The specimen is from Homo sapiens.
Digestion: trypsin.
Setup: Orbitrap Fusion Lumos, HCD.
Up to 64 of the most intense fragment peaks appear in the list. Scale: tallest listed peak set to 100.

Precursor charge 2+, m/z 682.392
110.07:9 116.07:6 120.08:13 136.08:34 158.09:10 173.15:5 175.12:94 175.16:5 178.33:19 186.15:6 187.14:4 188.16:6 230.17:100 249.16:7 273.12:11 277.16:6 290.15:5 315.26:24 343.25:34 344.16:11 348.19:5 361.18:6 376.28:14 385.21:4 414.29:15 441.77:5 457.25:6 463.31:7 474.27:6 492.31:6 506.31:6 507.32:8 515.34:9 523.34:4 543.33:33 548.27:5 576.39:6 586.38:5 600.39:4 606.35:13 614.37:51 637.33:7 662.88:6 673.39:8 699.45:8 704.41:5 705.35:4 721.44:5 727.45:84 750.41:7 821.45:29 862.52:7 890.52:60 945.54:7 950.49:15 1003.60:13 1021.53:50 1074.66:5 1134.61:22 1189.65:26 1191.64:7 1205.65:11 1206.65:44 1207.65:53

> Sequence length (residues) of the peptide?
A total of 10 residues.

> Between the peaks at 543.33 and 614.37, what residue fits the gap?
Gap: 71.04 | Match: alanine (A) | Residue mass: 71.04

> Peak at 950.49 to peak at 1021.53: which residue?
The gap comes to 71.04. The residue that fits is alanine (A), residue mass 71.04.

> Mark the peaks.
intact tag = 230.17, y(1) = 175.12, b(5) = 727.45, b(6) = 890.52, b(4) = 614.37, y(9) = 1021.53, imm(Y) = 136.08, b(1) = 343.25, b(3) = 543.33, y(7) = 821.45, a(1) = 315.26, y(8) = 950.49, b(2) = 414.29, b(7) = 1003.60, y(2)-NH3 = 273.12, y(3)-NH3 = 344.16, y(1)-NH3 = 158.09, a(3) = 515.34, parent-H2O 2+ = 673.39, y(6) = 750.41, y(5) = 637.33, a(6) = 862.52, int LY-CO = 249.16, y(4)-NH3 = 457.25, int LY = 277.16, y(3) = 361.18, y(4) = 474.27, int ALY = 348.19, y(2) = 290.15, int AEAL = 385.21

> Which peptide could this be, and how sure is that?
* [+229.1629]-LAEALYIADR - 99%

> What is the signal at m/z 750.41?
Peak m/z 750.41 -> y(6): the last 6 residues (LYIADR), charge 1+.

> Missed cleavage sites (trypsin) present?
No site was missed.

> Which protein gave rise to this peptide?
SNW domain-containing protein 1 (SNW1, Q13573), residues 287 to 296.

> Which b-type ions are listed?
b1, b2, b3, b4, b5, b6 and b7.